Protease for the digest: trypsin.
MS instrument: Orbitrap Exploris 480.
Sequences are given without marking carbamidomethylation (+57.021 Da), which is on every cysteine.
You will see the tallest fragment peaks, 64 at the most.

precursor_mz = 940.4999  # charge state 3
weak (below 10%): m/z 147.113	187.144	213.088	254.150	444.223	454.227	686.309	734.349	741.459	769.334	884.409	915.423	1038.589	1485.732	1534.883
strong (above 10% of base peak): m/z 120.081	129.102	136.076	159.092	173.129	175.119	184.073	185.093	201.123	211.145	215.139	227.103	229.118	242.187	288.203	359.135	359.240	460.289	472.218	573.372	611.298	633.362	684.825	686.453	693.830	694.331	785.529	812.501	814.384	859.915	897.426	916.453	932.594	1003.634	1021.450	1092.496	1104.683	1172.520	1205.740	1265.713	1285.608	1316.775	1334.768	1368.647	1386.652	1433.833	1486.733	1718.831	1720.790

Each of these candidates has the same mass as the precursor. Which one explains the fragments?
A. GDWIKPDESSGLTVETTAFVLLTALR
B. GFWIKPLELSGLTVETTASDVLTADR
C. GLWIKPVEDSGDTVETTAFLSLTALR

Option A, GDWIKPDESSGLTVETTAFVLLTALR. The number of matched b and y ions is 21 for A, 1 for B and 5 for C.

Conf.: confident
Interpreted peaks: F immonium (120.081), W immonium (159.092), internal TV-CO (173.129), y1 (175.119), internal PD-CO (185.093), internal LT-CO (187.144), internal TV (201.123), internal PD (213.088), internal LT (215.139), internal VE (229.118), internal IK (242.187), y2 (288.203), b3 (359.135), y3 (359.240), a4 (444.223), y4 (460.289), b4 (472.218), y5 (573.372), b13-H2O²⁺ (684.825), y6 (686.453), b13²⁺ (693.830), b13²⁺ 13C (694.331), y7 (785.529), y8 (932.594), y9 (1003.634), y10 (1104.683), b11 (1172.520), y11 (1205.740), b12 (1285.608), y12 (1334.768), b13-H2O (1368.647), b13 (1386.652), y13 (1433.833), b14 (1485.732), b14 13C (1486.733), y14 (1534.883)